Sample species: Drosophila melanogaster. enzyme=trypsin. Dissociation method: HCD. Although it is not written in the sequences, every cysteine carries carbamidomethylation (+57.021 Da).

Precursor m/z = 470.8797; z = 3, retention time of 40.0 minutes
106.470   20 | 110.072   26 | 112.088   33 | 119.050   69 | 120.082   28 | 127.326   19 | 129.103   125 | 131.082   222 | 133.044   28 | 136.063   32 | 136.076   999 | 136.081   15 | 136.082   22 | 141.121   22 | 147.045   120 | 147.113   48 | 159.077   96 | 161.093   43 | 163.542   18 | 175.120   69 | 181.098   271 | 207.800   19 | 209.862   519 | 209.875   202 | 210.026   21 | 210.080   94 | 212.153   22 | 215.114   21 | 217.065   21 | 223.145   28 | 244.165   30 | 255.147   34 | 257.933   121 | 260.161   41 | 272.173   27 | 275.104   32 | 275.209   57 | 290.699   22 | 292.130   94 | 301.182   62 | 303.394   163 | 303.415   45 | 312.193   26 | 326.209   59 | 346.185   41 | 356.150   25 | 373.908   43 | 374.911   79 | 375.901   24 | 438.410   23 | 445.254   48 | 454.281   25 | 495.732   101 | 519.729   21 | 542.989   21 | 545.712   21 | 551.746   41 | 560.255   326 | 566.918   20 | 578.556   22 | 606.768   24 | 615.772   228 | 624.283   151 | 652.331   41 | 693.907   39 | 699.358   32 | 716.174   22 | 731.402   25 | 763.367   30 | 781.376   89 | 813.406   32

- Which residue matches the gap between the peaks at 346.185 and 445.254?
  The step is 99.069; valine (V) has residue mass 99.068 and matches it.

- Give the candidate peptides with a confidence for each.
  YQECNDRVNGR [0.99]

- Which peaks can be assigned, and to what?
  112.088 -> imm. R-17 | 133.044 -> imm. C(cam) | 136.076 -> imm. Y | 175.120 -> y_1 | 215.114 -> y_2-17 | 275.104 -> b_2-17 | 292.130 -> b_2 | 301.182 -> y_5^2 | 346.185 -> y_3 | 445.254 -> y_4 | 495.732 -> y_8^2 | 551.746 -> y_9-17^2 | 560.255 -> y_9^2 | 615.772 -> y_10-17^2 | 624.283 -> y_10^2 | 699.358 -> y_6-17 | 813.406 -> y_7-17

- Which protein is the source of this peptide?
  RH21839p (CG41623-RA, D2NUK7), residues 64 to 74; the same sequence is also encoded elsewhere (other genes: 1).